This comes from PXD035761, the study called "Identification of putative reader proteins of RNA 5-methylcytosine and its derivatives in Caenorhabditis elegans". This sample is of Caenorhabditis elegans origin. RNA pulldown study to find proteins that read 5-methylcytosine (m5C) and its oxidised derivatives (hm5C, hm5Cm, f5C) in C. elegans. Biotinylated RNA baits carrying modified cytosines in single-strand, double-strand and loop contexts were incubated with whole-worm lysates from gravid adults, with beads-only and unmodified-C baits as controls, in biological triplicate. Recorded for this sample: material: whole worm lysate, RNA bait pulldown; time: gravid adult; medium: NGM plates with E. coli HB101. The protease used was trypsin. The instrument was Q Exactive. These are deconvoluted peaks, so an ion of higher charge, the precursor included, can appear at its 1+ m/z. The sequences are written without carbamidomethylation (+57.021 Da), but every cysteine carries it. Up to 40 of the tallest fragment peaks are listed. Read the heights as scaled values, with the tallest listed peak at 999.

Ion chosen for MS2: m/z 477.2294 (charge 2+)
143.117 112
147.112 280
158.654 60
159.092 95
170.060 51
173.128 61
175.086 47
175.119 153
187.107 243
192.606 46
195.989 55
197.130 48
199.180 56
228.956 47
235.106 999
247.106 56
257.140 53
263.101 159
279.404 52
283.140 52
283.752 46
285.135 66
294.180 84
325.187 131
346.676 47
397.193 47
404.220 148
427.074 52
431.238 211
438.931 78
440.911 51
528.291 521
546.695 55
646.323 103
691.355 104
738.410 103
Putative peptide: DFYPHFK, probability 98%
Molecular formula: C48H60N10O11
Error: -0.1 ppm
Explained intensity: 54%
Protein match: Acyl-CoA dehydrogenase family member 11 (acds-10, O01590)
Position in protein: 44-50
Annotated peaks:
143.117 112 ?
147.112 280 y1
158.654 60 ?
159.092 95 ?
170.060 51 ?
173.128 61 ?
175.086 47 ?
175.119 153 ?
187.107 243 ?
192.606 46 ?
195.989 55 ?
197.130 48 ?
199.180 56 ?
228.956 47 ?
235.106 999 a2
247.106 56 ?
257.140 53 int(HF-CO)
263.101 159 b2
279.404 52 ?
283.140 52 ?
283.752 46 ?
285.135 66 int(HF)
294.180 84 y2
325.187 131 ?
346.676 47 ?
397.193 47 ?
404.220 148 ?
427.074 52 ?
431.238 211 y3
438.931 78 ?
440.911 51 ?
528.291 521 y4
546.695 55 ?
646.323 103 ?
691.355 104 y5
738.410 103 ?